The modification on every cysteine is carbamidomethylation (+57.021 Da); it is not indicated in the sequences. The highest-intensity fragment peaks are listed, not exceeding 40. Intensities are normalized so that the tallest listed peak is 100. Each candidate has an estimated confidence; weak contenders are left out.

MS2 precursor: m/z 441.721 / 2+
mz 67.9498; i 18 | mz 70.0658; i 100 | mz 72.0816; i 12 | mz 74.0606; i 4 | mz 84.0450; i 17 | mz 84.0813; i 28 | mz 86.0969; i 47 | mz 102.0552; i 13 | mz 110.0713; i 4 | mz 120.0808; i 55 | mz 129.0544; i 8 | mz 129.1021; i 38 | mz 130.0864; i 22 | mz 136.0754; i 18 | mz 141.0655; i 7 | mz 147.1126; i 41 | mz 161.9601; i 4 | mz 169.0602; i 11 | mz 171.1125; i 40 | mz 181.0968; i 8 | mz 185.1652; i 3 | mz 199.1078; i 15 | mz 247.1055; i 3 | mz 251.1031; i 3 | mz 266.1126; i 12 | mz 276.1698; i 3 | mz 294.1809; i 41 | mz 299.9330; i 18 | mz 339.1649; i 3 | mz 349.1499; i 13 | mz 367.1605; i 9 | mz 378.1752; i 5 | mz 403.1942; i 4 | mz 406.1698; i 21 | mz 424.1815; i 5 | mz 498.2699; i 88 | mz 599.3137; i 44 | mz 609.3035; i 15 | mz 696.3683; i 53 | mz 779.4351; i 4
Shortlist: {"EGPTGFFK": 0.99}
Elemental formula: C42H59N9O12
Matched intensity: 76%
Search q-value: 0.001
Protein: ADP/ATP translocase (GSPATT00003311001, A0DZ75)
Residues: 271-278
Assignments: 70.0658 imm(P), 74.0606 imm(T), 84.0450 imm(E-H2O), 84.0813 imm(K-NH3), 102.0552 a(1), 120.0808 imm(F), 129.1021 y(1)-H2O, 130.0864 y(1)-NH3, 147.1126 y(1), 169.0602 b(2)-H2O, 171.1125 int. PT-CO, 181.0968 int. PT-H2O, 199.1078 int. PT, 266.1126 b(3)-H2O, 276.1698 y(2)-H2O, 294.1809 y(2), 367.1605 b(4)-H2O, 403.1942 int. PTGF, 424.1815 b(5)-H2O, 498.2699 y(4), 599.3137 y(5), 696.3683 y(6)

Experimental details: Organism: Paramecium tetraurelia. Digestion protease: trypsin. Spectrometer: timsTOF Pro 2.